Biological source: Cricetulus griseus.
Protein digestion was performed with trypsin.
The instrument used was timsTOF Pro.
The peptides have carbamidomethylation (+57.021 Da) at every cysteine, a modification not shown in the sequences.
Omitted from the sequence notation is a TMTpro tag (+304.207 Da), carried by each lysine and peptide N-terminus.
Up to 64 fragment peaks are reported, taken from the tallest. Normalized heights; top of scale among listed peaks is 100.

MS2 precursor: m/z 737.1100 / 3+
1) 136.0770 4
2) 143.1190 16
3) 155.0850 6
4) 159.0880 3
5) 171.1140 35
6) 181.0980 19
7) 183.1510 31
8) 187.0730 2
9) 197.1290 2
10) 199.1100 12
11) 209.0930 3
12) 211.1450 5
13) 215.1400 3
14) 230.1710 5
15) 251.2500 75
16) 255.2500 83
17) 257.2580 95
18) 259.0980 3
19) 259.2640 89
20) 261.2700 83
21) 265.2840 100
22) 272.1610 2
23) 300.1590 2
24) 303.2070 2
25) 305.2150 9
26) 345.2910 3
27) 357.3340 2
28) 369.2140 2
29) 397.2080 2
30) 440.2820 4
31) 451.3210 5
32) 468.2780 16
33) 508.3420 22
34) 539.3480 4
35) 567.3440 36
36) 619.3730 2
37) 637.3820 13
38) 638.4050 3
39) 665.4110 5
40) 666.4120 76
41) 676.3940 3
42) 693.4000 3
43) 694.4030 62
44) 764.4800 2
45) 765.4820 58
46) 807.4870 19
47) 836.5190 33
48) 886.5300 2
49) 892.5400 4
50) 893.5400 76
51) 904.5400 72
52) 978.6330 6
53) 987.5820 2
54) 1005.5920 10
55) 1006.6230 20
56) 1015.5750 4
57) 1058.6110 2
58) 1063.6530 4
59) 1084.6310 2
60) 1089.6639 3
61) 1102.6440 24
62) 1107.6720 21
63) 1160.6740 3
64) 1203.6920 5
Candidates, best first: {"YVVVAGITPTPLGEGK": "very high, 99%"}
Modified residues: only the fixed ones
Chemical formula: C90[13C]14H171N19[15N]4O28
Calculated monoisotopic mass: 2208.3015 Da
Explained intensity: 54%
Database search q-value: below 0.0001
Precursor neutral mass: 2208.308 Da
Matched peaks:
1) 136.0770 4 immonium Y
2) 143.1190 16 internal VA-CO
3) 155.0850 6 ?
4) 159.0880 3 ?
5) 171.1140 35 internal VA
6) 181.0980 19 ?
7) 183.1510 31 internal PL-CO
8) 187.0730 2 internal GE
9) 197.1290 2 internal IT-H2O
10) 199.1100 12 ?
11) 209.0930 3 ?
12) 211.1450 5 internal PL
13) 215.1400 3 internal IT
14) 230.1710 5 ?
15) 251.2500 75 ?
16) 255.2500 83 ?
17) 257.2580 95 ?
18) 259.0980 3 ?
19) 259.2640 89 ?
20) 261.2700 83 ?
21) 265.2840 100 ?
22) 272.1610 2 internal GIT
23) 300.1590 2 ?
24) 303.2070 2 ?
25) 305.2150 9 intact tag
26) 345.2910 3 ?
27) 357.3340 2 ?
28) 369.2140 2 internal GITP
29) 397.2080 2 internal TPTP
30) 440.2820 4 a1+
31) 451.3210 5 y1+
32) 468.2780 16 b1+
33) 508.3420 22 y2+
34) 539.3480 4 a2+
35) 567.3440 36 b2+
36) 619.3730 2 y3-H2O+
37) 637.3820 13 y3+
38) 638.4050 3 ?
39) 665.4110 5 ?
40) 666.4120 76 b3+
41) 676.3940 3 y4-H2O+
42) 693.4000 3 ?
43) 694.4030 62 y4+
44) 764.4800 2 ?
45) 765.4820 58 b4+
46) 807.4870 19 y5+
47) 836.5190 33 b5+
48) 886.5300 2 y6-H2O+
49) 892.5400 4 ?
50) 893.5400 76 b6+
51) 904.5400 72 y6+
52) 978.6330 6 a7+
53) 987.5820 2 y7-H2O+
54) 1005.5920 10 y7+
55) 1006.6230 20 b7+
56) 1015.5750 4 ?
57) 1058.6110 2 ?
58) 1063.6530 4 ?
59) 1084.6310 2 y8-H2O+
60) 1089.6639 3 b8-H2O+
61) 1102.6440 24 y8+
62) 1107.6720 21 b8+
63) 1160.6740 3 ?
64) 1203.6920 5 y9+